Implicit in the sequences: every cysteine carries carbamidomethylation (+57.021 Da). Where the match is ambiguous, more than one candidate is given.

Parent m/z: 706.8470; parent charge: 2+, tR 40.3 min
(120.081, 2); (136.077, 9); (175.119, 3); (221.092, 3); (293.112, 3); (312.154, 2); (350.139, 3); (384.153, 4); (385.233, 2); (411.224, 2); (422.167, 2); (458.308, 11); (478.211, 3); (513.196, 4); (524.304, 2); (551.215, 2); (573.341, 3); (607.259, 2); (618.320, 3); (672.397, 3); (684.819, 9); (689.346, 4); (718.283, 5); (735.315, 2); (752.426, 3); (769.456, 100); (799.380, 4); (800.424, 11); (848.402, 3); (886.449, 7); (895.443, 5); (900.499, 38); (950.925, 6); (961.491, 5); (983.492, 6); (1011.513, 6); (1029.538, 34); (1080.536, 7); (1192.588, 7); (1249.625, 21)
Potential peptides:
#1 YGYEMPVDVLAR [99%]
Modified residues: none
Chemical formula: C64H97N15O19S
Error: -0.8 ppm
Explained intensity: 74%
Protein: Proteasome subunit alpha type (PPAR00522_LOCUS17007, A0A7S0VDM3)
Stretches of unproven order: V9-A11
Ion assignments:
  769.456 y7
  900.499 y8
  1029.538 y9
  1249.625 y11
  458.308 y4
  136.077 immonium Y
  1192.588 y10
  1011.513 y9-H2O
  384.153 b3
  513.196 b4
  293.112 int YE
  221.092 b2
  175.119 y1
  573.341 y5
  752.426 y7-NH3
  672.397 y6
  312.154 int PVD
  411.224 int PVDV
  385.233 y7^2
  524.304 int PVDVL
Further peaks fit a co-eluting peptide: VAAENALGGEFVLIQEGAHGH [z=3] - y5 478.211, y6 607.259, y7 735.315, y8 848.402

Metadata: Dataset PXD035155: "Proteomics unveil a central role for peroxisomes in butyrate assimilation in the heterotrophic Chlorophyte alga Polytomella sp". The analysed material came from Polytomella sp. SAG 198.80. The sample was digested using trypsin. Acquired on Q Exactive HF.